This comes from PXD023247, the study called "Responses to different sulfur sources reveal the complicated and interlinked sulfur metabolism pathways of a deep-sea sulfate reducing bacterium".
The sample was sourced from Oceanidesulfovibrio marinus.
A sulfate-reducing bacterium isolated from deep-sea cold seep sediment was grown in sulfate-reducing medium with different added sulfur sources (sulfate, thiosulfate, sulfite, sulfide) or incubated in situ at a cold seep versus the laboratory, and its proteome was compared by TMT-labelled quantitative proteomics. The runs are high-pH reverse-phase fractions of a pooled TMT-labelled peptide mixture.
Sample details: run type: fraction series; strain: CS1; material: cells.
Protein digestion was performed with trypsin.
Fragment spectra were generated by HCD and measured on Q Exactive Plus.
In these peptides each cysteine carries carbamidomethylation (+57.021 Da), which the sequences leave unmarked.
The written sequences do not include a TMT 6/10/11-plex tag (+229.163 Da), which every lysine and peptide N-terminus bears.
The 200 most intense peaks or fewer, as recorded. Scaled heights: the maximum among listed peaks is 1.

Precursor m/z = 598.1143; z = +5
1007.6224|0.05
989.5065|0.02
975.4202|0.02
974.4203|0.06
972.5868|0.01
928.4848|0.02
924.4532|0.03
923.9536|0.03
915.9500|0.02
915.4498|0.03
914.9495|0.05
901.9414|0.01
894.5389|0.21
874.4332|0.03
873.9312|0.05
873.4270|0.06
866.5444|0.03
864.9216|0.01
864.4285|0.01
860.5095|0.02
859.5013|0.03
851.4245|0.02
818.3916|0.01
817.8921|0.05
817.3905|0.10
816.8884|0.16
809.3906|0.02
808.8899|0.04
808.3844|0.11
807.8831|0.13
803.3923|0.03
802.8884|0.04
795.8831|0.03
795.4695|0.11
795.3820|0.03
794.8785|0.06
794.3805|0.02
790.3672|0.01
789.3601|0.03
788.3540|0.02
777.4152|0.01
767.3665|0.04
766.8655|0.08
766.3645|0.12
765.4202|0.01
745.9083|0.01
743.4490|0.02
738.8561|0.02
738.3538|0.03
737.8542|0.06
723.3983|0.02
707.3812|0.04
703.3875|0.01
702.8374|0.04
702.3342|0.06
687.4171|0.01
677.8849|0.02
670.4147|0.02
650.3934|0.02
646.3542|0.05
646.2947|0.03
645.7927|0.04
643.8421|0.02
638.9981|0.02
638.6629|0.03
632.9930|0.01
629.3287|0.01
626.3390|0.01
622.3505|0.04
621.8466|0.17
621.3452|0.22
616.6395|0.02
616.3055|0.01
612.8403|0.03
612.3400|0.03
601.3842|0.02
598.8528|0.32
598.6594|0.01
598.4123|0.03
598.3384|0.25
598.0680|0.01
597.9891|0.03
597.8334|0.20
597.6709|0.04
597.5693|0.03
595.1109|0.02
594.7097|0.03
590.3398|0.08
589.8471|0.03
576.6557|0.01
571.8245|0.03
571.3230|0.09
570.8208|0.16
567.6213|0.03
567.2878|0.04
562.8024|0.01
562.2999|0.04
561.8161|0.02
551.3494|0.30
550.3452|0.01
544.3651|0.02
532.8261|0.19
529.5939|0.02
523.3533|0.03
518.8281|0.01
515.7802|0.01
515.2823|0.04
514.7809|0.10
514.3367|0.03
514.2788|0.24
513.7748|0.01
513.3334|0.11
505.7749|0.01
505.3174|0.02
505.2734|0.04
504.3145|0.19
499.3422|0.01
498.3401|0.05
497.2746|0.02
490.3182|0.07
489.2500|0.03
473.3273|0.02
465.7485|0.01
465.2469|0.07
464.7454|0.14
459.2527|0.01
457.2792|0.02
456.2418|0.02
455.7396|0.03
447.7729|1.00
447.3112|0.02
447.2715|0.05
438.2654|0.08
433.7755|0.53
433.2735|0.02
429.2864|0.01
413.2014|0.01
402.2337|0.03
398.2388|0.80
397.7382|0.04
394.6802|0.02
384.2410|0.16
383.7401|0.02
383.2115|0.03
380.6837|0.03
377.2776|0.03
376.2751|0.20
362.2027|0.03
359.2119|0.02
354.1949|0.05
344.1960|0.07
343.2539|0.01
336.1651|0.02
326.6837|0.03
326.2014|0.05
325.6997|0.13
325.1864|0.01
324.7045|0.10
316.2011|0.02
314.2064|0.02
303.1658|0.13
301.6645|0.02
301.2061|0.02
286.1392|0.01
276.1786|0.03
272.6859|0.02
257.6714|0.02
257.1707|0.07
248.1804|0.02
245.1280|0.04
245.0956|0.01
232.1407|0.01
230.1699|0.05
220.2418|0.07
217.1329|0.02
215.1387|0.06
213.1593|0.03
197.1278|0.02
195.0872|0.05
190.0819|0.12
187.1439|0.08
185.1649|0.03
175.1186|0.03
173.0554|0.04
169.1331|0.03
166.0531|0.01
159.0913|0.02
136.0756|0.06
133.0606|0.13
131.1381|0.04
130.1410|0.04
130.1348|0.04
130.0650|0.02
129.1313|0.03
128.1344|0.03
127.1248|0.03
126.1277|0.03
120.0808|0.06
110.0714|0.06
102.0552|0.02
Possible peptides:
1. EWEDTDREIAGTLTLVYDHHK | 99%
PTMs: only the fixed ones; Explained intensity: 36%; Backbone bonds with an ion: 15 of 20; Protein: Putative nickel-responsive regulator (nikR, A0A6P1ZKT1); Species: Oceanidesulfovibrio marinus; Observed mass: 2985.535 Da
Peak annotations: imm. E (102.0552), imm. H (110.0714), tag reporter (126.1277), tag reporter (127.1248), tag reporter (128.1344), tag reporter (129.1313), tag reporter (130.1348), tag reporter (130.1410), tag reporter (131.1381), imm. Y (136.0756), imm. W (159.0913), whole tag (230.1699), y_2^2 (257.1707), y_2^2 M+1 (257.6714), int(TLV) (314.2064), y_3^2 (325.6997), y_3^2 M+1 (326.2014), b_1 (359.2119), y_1 (376.2751), y_1 M+1 (377.2776), y_4^2 (383.2115), y_5-H2O^2 (455.7396), y_5-H2O^2 M+1 (456.2418), y_5^2 (464.7454), y_5^2 M+1 (465.2469), y_5^2 M+2 (465.7485), y_6-H2O^2 (505.2734), y_6-H2O^2 M+1 (505.7749), y_2 (513.3334), y_6^2 (514.2788), y_2 M+1 (514.3367), y_6^2 M+1 (514.7809), y_6^2 M+2 (515.2823), y_6^2 M+3 (515.7802), y_7-H2O^2 (561.8161), y_7^2 (570.8208), y_7^2 M+1 (571.3230), y_7^2 M+2 (571.8245), precursor-NH3^5 (594.7097), y_8-H2O^2 (612.3400), y_8-H2O^2 M+1 (612.8403), y_8^2 (621.3452), y_8^2 M+1 (621.8466), y_8^2 M+2 (622.3505), b_8^2 (645.7927), b_8^2 M+1 (646.2947), y_3 (650.3934), y_9^2 (677.8849), b_9^2 (702.3342), b_9^2 M+1 (702.8374), b_10^2 (737.8542), b_10^2 M+1 (738.3538), b_10^2 M+2 (738.8561), y_4 (765.4202), b_11^2 (766.3645), b_11^2 M+1 (766.8655), b_11^2 M+2 (767.3665), b_4 (789.3601), b_4 M+1 (790.3672), b_12-H2O^2 (807.8831), b_12-H2O^2 M+1 (808.3844), b_12-H2O^2 M+2 (808.8899), b_12-H2O^2 M+3 (809.3906), b_12^2 (816.8884), b_12^2 M+1 (817.3905), b_12^2 M+2 (817.8921), b_12^2 M+3 (818.3916), b_13-H2O^2 (864.4285), b_13^2 (873.4270), b_13^2 M+1 (873.9312), b_13^2 M+2 (874.4332), b_14-H2O^2 (914.9495), b_14-H2O^2 M+1 (915.4498), b_14-H2O^2 M+2 (915.9500), b_14^2 (923.9536), b_14^2 M+1 (924.4532), y_5 (928.4848)